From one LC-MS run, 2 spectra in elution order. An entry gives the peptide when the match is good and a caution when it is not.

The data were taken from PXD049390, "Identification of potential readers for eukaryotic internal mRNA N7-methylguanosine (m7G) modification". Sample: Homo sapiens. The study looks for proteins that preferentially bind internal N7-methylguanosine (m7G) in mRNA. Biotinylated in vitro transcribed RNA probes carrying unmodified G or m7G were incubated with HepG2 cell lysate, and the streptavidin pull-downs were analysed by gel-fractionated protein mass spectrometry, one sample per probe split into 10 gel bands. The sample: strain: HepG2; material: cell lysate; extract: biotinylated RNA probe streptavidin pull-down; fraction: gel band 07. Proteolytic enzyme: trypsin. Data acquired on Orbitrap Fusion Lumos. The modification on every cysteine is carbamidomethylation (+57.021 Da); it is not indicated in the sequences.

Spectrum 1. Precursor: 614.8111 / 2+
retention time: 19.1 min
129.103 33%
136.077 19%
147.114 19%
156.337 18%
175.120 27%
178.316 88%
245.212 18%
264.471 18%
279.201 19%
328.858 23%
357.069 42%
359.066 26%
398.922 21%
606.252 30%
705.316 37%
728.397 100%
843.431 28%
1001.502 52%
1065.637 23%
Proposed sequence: no peptide assigned
Precursor neutral mass: 1227.608 Da

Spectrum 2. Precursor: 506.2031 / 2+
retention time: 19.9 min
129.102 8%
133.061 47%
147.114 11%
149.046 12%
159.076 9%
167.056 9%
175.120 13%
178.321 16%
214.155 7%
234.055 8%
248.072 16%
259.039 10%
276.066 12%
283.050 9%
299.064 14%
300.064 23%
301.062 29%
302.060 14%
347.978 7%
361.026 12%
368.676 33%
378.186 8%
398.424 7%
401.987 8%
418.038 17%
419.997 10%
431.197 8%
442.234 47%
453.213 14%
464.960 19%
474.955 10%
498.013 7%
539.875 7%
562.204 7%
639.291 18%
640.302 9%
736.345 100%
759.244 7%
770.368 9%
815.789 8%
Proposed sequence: DCPWYDR
Match probability: 0.65
Runners-up: none
Precursor neutral mass: 1010.392 Da
Peaks accounted for:
175.120,y(1)
248.072,a(2)
276.066,b(2)
368.676,y(5)^2
453.213,y(3)
639.291,y(4)
736.345,y(5)